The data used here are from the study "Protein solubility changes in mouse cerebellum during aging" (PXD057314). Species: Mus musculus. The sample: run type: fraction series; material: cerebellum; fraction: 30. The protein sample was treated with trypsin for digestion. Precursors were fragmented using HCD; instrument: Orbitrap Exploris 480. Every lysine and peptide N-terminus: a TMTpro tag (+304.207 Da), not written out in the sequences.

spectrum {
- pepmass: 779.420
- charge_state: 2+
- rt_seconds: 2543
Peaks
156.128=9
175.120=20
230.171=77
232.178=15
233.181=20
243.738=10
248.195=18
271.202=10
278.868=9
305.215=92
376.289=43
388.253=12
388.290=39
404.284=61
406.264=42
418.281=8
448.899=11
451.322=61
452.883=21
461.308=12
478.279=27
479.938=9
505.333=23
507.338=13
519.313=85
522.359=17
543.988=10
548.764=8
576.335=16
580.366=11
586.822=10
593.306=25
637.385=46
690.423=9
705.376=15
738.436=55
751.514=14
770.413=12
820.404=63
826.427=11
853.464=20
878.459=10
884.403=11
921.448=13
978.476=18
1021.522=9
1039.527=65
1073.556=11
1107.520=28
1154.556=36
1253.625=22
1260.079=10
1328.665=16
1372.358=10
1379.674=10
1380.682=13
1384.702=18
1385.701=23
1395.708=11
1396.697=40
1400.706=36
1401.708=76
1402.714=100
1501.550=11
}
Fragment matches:
* 451.322 = y1
* 580.366 = y2
* 637.385 = y3
* 738.436 = y4
* 853.464 = y5
* 1039.527 = y7
* 1154.556 = y8
* 404.284 = b1
* 519.313 = b2
* 576.335 = b3
* 705.376 = b4
* 820.404 = b5
* 921.448 = b6
* 978.476 = b7
* 1107.520 = b8
* 1021.522 = y7-H2O
* 376.289 = a1
* 770.413 = parent-H2O²⁺
* 305.215 = whole tag
Top hit: VDGEDTGEK [0.99]
Modifications: only the fixed ones
Molecular formula: C53[13C]14H110N12[15N]4O25
Calculated monoisotopic mass: 1556.8179 Da
Matched intensity: 44%
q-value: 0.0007
Protein: Probable leucine--tRNA ligase, mitochondrial (Lars2, Q8VDC0)
Species: Mus musculus
Observed mass: 1556.825 Da